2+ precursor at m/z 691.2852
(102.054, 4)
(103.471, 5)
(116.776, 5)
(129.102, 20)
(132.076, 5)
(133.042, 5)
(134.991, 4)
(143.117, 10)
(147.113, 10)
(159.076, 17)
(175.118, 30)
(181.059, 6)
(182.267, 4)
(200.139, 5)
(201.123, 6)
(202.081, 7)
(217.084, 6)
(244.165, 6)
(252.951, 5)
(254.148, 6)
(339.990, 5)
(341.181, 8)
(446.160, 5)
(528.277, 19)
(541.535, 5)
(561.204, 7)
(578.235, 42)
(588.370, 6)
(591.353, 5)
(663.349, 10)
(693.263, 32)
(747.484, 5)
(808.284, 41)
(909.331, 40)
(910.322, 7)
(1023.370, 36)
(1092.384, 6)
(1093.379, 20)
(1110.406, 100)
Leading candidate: TGISNTDDC[Carbamidomethyl]QDR
Probability: 0.99
Modified residues: carbamidomethylation on C9 | Molecular formula: C51H84N18O25S | Mass error: -1.2 ppm | Share of listed intensity explained: 72% | Bonds covered: 8 of 11 | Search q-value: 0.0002 | From protein: Alkylglycerone-phosphate synthase (MEDL_44639, A0A8S3TNK3) | Protein's organism: Mytilus edulis | Stretches of unproven order: T1-G2, C9-D11
Assigned peaks:
| m/z | ion |
|---|---|
| 1110.406 | y9+ |
| 578.235 | y4+ |
| 808.284 | y6+ |
| 909.331 | y7+ |
| 1023.370 | y8+ |
| 693.263 | y5+ |
| 175.118 | y1+ |
| 1093.379 | y9-NH3+ |
| 159.076 | b2+ |
| 341.181 | b4-H2O+ |
| 202.081 | internal SN |
| 561.204 | y4-NH3+ |
| 254.148 | b3-H2O+ |
| 201.123 | internal IS |
| 244.165 | a3+ |
| 133.042 | immonium C(cam) |
| 446.160 | y7-H2O++ |

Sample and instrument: The sample was sourced from Mytilus edulis. Conditions of this sample: material: digestive gland mitochondria; extract: phosphoprotein enrichment; treatment: hypoxia-reoxygenation (10 min anoxia, 15 min reoxygenation). Peptides were produced with trypsin as the protease. Spectra from Q Exactive.